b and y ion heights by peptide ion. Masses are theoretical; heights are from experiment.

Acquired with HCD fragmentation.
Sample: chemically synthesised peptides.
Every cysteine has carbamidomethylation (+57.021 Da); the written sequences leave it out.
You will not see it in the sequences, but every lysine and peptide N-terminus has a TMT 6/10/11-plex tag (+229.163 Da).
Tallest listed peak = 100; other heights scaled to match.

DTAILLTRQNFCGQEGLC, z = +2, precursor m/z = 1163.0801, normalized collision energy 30
179.048   32 y1; 292.133   8 y2;
345.197   51 b1; 349.154   4 y3;
446.245   18 b2; 478.197   5 y4;
517.282   35 b3; 606.255   3 y5;
621.374   2 b9^2+; 630.366   53 b4;
663.277   7 y6; 678.396   5 b10^2+;
743.450   41 b5; 751.930   7 b11^2+;
823.307   6 y7; 831.945   10 b12^2+;
856.534   26 b6; 860.456   10 b13^2+;
924.485   38 b14^2+; 957.582   9 b7;
970.376   4 y8; 989.007   82 b15^2+;
1017.517   80 b16^2+; 1074.059   100 b17^2+;
1113.683   9 b8; 1241.741   4 b9;
1355.784   8 b10; 1368.578   7 y11;
1469.626   12 y12; 1502.853   8 b11;
1582.710   11 y13; 1662.884   3 b12;
1695.794   13 y14; 1719.905   2 b13;
1808.878   4 y15; 1977.006   2 b15;
1980.963   6 y17

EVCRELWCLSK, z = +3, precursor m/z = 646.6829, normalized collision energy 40
359.213   44 b1; 376.276   47 y1;
387.710   22 b4^2+; 452.231   20 b5^2+;
458.281   38 b2; 463.308   100 y2;
508.773   10 b6^2+; 576.392   57 y3;
601.813   10 b7^2+; 618.312   20 b3;
660.868   4 y8^2+; 681.828   22 b8^2+;
736.422   70 y4; 738.370   9 b9^2+;
740.884   6 y9^2+; 774.413   4 b4;
781.886   8 b10^2+; 790.418   22 y10^2+;
903.456   6 b5; 922.502   32 y5;
1016.540   7 b6; 1035.586   11 y6;
1164.628   7 y7; 1202.619   6 b7;
1362.650   4 b8; 1475.734   2 b9;
1562.766   2 b10

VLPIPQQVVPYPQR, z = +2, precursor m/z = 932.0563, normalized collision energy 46
175.119   24 y1; 303.178   1 y2;
329.239   100 b1; 400.230   15 y3;
442.323   53 b2; 539.375   9 b3;
563.294   2 y4; 652.460   17 b4;
660.346   21 y5; 759.415   5 y6;
858.483   5 y7; 877.571   3 b6;
986.542   3 y8; 1114.600   1 y9;
1211.653   9 y10; 1421.790   5 y12

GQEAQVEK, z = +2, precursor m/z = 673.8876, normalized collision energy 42
287.192   36 b1; 376.276   85 y1;
415.250   42 b2; 505.318   51 y2;
544.293   76 b3; 604.387   45 y3;
615.330   56 b4; 732.445   21 y4;
743.389   100 b5; 803.482   32 y5;
842.457   29 b6; 932.525   14 y6;
971.500   34 b7

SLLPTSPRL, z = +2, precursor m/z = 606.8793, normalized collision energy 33
132.102   3 y1; 317.202   29 b1;
385.256   13 y3; 430.286   47 b2;
472.288   5 y4; 541.332   61 b8^2+;
543.370   100 b3; 573.336   2 y5;
640.423   1 b4; 670.388   68 y6;
741.471   15 b5; 783.472   21 y7;
828.503   31 b6; 896.556   17 y8

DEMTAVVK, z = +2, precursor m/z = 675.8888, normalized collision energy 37
345.197   58 b1; 376.276   100 y1;
474.240   69 b2; 475.344   68 y2;
574.413   31 y3; 605.280   40 b3;
645.450   36 y4; 706.328   43 b4;
746.497   33 y5; 777.365   86 b5;
876.433   75 b6; 877.538   12 y6;
975.502   35 b7; 1006.580   16 y7